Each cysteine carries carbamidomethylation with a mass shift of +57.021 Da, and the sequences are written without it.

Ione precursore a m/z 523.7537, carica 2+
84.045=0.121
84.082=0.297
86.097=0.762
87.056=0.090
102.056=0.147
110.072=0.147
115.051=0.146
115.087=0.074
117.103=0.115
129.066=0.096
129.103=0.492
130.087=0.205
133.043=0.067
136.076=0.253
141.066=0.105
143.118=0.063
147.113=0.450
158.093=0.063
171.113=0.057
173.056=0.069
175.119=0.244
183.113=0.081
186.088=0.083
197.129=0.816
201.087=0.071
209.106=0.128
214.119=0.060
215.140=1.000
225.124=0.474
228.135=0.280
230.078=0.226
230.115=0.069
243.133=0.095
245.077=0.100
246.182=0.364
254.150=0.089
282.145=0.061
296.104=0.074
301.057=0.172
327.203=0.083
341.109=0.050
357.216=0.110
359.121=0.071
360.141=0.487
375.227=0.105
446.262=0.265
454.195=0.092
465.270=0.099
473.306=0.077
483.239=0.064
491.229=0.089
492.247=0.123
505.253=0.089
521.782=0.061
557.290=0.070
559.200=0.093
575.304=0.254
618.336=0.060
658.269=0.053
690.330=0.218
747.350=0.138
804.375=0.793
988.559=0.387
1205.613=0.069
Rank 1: ELGGDEAEVK [very high]
Mods: none
Calculated monoisotopic mass: 1045.4928 Da
Explained intensity: 62%
Cleavages seen: 8 of 9
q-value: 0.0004
Taxon: Sordaria macrospora
Measured neutral mass: 1045.493 Da
Order not fixed by the main ion series: E1-L2
Labelled peaks:
| m/z | ion |
|---|---|
| 147.11 | y1 |
| 246.18 | y2 |
| 375.23 | y3 |
| 446.26 | y4 |
| 575.30 | y5 |
| 690.33 | y6 |
| 747.35 | y7 |
| 804.38 | y8 |
| 243.13 | b2 |
| 129.10 | y1-H2O |
| 130.09 | y1-NH3 |
| 357.22 | y3-H2O |
| 557.29 | y5-H2O |
| 225.12 | b2-H2O |
| 282.15 | b3-H2O |
| 454.20 | b5-H2O |
| 102.06 | a1 |
| 215.14 | a2 |
| 87.06 | int GG-CO |
| 115.05 | int GG |
| 143.12 | int LG-CO |
| 171.11 | int LG |
| 173.06 | int GD |
| 201.09 | int EA |
| 228.14 | int LGG |
| 230.08 | int GGD |
| 245.08 | int DE |
| 359.12 | int GGDE |
| 84.05 | Imm-E-H2O |
| 84.08 | Imm-K-NH3 |
| 86.10 | Imm-L/I |

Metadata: The sample analysed here came from Sordaria macrospora. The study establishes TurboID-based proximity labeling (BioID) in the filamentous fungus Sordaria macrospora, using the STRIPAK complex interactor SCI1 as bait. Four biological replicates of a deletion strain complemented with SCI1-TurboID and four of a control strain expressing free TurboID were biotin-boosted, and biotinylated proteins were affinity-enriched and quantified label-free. Mycelium ground in liquid nitrogen, lysed, SDS-denatured; biotinylated proteins enriched on Strep-Tactin Sepharose, short SDS-PAGE, in-gel trypsin digest, C18 StageTips; nanoLC C18 50 cm, Q Exactive HF, HCD, label-free quantification (MaxQuant). The sample was digested using trypsin. The spectra were recorded on Q Exactive HF. Charge deconvolution was applied to those fragments whose charge was readable.